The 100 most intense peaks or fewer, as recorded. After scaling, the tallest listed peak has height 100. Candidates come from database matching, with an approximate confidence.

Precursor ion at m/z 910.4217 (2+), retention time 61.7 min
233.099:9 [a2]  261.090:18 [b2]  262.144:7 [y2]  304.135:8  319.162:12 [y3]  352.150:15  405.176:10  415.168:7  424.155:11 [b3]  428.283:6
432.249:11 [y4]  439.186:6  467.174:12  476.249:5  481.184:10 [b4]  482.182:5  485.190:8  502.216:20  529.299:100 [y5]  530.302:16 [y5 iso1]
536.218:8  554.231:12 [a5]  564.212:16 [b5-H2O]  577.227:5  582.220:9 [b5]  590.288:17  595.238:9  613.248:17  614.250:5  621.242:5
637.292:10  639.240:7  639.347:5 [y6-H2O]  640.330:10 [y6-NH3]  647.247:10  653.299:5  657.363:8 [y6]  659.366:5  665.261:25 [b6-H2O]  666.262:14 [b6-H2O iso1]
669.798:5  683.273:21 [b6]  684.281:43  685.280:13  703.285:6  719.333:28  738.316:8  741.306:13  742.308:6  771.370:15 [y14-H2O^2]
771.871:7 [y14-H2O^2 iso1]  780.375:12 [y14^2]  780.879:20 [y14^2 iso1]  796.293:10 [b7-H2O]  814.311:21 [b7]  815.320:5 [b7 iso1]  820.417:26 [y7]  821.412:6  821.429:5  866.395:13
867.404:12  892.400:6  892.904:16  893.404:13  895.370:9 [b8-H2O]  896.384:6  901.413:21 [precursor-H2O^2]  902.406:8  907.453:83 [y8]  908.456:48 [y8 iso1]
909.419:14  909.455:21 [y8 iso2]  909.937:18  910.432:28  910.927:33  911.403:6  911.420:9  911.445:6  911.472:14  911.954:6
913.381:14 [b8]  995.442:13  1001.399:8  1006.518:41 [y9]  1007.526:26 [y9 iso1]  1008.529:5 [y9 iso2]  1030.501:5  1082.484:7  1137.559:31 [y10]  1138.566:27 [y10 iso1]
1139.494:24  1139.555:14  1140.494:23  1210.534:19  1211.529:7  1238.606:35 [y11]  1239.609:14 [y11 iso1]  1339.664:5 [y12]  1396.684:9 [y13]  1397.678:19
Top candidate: MEYGTTMVSYQPLGDK (99%)
Modified residues: none
Formula: C79H122N18O27S2
Calculated mass: 1818.8168 Da
Error: +6.6 ppm
Backbone bonds with an ion: 13 of 15
From protein: Glutamate decarboxylase 2 (GAD2, Q05329)
Organism: Homo sapiens
Measured neutral mass: 1818.829 Da
Peptide ends: one end was not made by the enzyme
Order not shown by the fragments: M1-E2, D15-K16

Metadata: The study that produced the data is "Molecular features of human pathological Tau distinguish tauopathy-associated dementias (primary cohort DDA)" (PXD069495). The sample material stems from Homo sapiens. Recorded for this sample: material: cerebral cortex; clinical group: Alzheimer disease; extract: sarkosyl-insoluble fraction. The protease here was trypsin. Which instrument? timsTOF Pro.